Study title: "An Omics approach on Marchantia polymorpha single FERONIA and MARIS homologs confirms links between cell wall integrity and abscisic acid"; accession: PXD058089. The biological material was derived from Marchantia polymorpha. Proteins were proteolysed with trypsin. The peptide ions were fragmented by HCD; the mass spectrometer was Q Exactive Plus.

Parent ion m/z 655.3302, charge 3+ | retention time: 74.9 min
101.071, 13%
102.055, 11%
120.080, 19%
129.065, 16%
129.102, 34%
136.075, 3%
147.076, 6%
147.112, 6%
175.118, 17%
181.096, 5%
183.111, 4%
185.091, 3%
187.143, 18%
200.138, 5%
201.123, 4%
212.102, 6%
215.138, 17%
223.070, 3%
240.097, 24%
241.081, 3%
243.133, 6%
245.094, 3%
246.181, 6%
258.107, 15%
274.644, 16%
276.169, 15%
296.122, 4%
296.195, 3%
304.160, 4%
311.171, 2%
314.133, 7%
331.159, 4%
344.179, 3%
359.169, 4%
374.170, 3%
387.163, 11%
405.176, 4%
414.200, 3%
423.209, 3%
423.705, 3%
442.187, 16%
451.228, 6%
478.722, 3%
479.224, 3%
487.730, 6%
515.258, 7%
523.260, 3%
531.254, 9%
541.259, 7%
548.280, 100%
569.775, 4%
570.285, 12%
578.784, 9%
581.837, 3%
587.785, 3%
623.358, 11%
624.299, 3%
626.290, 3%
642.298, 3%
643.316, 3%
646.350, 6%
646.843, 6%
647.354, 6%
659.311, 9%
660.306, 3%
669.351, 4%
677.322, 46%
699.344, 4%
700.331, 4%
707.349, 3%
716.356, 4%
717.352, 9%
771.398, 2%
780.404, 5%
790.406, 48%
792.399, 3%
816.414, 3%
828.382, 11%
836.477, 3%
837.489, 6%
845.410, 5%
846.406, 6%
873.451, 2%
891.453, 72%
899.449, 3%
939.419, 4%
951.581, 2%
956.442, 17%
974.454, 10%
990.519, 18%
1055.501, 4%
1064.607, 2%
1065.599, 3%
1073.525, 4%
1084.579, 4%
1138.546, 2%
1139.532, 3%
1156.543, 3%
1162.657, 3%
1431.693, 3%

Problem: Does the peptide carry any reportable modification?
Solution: No modification to report.

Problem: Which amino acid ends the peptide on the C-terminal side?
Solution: That is arginine (R).

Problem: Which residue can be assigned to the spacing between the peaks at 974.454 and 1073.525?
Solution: For a gap of 99.071, the match is valine (V), with residue mass 99.068.

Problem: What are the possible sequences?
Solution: EQFKPSEQVTLEPFER [0.99]

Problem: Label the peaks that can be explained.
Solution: y4 = 548.280, y7 = 891.453, y6 = 790.406, y5 = 677.322, b2-H2O = 240.097, F immonium = 120.080, int(TL-CO) = 187.143, y8 = 990.519, int(TL) = 215.138, y1 = 175.118, b8-H2O = 956.442, y4^2 = 274.644, b2 = 258.107, int(FK) = 276.169, Q immonium = 101.071, b7-H2O = 828.382, a1 = 102.055, b3-H2O = 387.163, b8 = 974.454, y4-NH3 = 531.254, b10-H2O^2 = 578.784, y5-H2O = 659.311, b6 = 717.352, int(PSEQV) = 541.259, b4-H2O = 515.258, int(PSE) = 314.133, b8^2 = 487.730, y3 = 451.228, int(LE) = 243.133, y13^2 = 780.404, int(VT-H2O) = 183.111, b9 = 1073.525, b6-H2O = 699.344, int(PSE-H2O) = 296.122, y2 = 304.160, y12^2 = 716.356, b3 = 405.176, b9-H2O = 1055.501, b6-NH3 = 700.331, int(VT) = 201.123, b10^2 = 587.785, int(PS) = 185.091, b2-NH3 = 241.081, int(TLE) = 344.179, int(EPF) = 374.170, y12-H2O^2 = 707.349, b8-H2O^2 = 478.722, y12 = 1431.693, b7^2 = 423.705, y7-H2O = 873.451, y13-H2O^2 = 771.398

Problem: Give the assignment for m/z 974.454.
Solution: Peak m/z 974.454 -> b8: the first 8 residues (EQFKPSEQ), charge 1+.

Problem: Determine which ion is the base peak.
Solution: The signal at m/z 548.280 is annotated y4: the last 4 residues (PFER), charge 1+.